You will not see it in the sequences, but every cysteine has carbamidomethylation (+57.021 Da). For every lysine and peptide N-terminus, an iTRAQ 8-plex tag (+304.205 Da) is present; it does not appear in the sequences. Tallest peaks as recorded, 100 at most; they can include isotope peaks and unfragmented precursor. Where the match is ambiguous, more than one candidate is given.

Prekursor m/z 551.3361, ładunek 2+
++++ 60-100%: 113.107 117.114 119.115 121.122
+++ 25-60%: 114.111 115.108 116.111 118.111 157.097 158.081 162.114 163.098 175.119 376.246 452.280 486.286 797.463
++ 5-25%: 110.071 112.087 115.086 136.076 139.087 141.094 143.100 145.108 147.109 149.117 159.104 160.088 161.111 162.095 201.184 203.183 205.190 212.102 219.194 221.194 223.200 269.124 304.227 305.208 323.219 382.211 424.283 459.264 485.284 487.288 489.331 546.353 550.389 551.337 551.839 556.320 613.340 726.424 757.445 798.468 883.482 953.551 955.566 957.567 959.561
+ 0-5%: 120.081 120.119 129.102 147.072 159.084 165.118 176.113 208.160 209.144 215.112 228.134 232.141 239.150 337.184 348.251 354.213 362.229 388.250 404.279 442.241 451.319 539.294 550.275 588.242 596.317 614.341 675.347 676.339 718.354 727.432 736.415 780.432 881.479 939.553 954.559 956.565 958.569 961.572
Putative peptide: ALGPNLGR (prob. 99%)
Chemical formula: C41[13C]7H84N15[15N]O13
Monoisotopic mass: 1100.6609 Da
Explained intensity: 50%
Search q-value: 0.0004
From protein: Uncharacterized protein (PTTT1_LOCUS11031, A0A8J9S2H6)
Taxon: Phaeodactylum tricornutum
Neutral mass: 1100.658 Da
Order not shown by the fragments: none
Fragment assignments:
175.119: y1
232.141: y2
459.264: y4
556.320: y5
613.340: y6
726.424: y7
376.246: b1
489.331: b2
546.353: b3
757.445: b5
215.112: y2-NH3
442.241: y4-NH3
539.294: y5-NH3
596.317: y6-NH3
348.251: a1
551.337: p++
112.087: R-NH3 immonium
113.107: reporter ion
114.111: reporter ion
115.108: reporter ion
116.111: reporter ion
117.114: reporter ion
118.111: reporter ion
119.115: reporter ion
120.119: reporter ion
121.122: reporter ion
551.839: p++ 13C
614.341: y6 13C
727.432: y7 13C

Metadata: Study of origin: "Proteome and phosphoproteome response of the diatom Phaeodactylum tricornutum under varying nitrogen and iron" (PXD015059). The sample analysed here came from Phaeodactylum tricornutum. The digest was prepared with trypsin. The mass spectrometer was LTQ Orbitrap Velos.